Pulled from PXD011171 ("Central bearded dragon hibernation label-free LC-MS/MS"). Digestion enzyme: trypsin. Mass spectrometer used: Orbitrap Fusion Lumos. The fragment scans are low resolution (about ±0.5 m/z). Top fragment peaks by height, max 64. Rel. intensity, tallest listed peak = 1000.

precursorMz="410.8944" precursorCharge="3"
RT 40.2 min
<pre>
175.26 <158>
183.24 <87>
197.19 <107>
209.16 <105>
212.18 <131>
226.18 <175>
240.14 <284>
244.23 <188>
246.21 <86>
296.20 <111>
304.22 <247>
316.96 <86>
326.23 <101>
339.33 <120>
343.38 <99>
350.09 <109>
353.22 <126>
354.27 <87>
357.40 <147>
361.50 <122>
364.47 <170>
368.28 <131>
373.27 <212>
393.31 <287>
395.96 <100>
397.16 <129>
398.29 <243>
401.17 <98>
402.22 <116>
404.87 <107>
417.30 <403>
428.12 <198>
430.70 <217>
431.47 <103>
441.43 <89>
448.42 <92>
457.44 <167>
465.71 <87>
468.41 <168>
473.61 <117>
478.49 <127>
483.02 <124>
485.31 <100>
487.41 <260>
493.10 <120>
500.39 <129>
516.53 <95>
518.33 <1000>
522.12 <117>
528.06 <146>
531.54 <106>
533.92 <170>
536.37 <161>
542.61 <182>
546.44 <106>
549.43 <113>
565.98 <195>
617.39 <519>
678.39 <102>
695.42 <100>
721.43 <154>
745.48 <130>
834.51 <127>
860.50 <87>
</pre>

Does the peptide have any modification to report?
No, there is none to report.

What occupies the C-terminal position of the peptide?
Arginine, i.e. R.

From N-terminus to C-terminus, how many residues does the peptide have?
The peptide has 10 residues.

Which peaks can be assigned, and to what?
y1 +R (175.26), y2 +E (304.22), y3 +I (417.30), y4 +T (518.33), y5 +V (617.39), y6 +K (745.48), y6(2+) (373.27), y7 +D (860.50), y7(2+) (430.70), y8(2+) +L (487.41), b6(2+) (357.40), b2-H2O (240.14), b3-H2O (353.22), b6-H2O (695.42)

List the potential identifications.
#1 EQLDKVTIER (very strong, 99%)

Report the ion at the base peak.
Ion y4 is the peak at m/z 518.33: the last 4 residues (TIER), charge 1+.

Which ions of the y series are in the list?
y1, y2, y3, y4, y5, y6, y7 and y8.

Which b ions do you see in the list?
b6.

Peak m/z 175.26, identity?
That peak, m/z 175.26, is y1: the last residue (R), charge 1+.